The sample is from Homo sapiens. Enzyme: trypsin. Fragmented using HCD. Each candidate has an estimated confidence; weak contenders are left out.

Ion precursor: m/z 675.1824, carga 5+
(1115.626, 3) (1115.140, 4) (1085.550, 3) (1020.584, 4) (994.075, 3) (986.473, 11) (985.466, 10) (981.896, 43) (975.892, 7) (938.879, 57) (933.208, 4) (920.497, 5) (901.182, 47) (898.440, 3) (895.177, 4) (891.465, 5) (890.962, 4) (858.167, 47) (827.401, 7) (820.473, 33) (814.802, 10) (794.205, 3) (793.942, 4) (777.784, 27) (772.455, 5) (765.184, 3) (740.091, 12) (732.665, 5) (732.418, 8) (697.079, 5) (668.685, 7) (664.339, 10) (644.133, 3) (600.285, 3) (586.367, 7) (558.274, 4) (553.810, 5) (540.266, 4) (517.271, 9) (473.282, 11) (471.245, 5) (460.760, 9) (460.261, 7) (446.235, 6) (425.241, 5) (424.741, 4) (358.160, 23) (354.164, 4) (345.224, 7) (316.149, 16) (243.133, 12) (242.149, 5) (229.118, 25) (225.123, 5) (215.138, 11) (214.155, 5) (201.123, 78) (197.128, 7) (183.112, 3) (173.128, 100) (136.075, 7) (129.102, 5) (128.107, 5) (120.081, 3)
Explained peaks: 345.224 -> y3 +LGR | 473.282 -> y4 +Q | 586.367 -> y5 +L | 697.079 -> y17³⁺ | 740.091 -> y18³⁺ +E | 777.784 -> y19³⁺ +I | 820.473 -> y20³⁺ +Q | 858.167 -> y21³⁺ +L | 901.182 -> y22³⁺ +E | 938.879 -> y23³⁺ +L | 981.896 -> y24³⁺ +E | 201.123 -> b2 +TV | 316.149 -> b3 +D | 558.274 -> b5 +LE | 183.112 -> b2-H2O | 540.266 -> b5-H2O | 173.128 -> a2 | 214.155 -> internal LQ-CO | 215.138 -> internal LE-CO | 225.123 -> internal LE-H2O | 229.118 -> internal DL | 242.149 -> internal LQ | 243.133 -> internal LE | 358.160 -> internal DLE | 471.245 -> internal DLEL | 136.075 -> imm Y
Best candidate: TVDLELELQIELLRETKRKYESVLQLGR (0.99)
PTMs: none | Elemental formula: C149H255N41O47 | Calculated mass: 3370.8824 Da | Precursor mass error: -2.0 ppm | Intensity explained: 74% | Bond coverage: 13 of 27 | Source protein: Arfaptin-2 (ARFIP2, P53365) | Observed mass: 3370.876 Da | Stretches of unproven order: T1-V2, L12-V23, L26-R28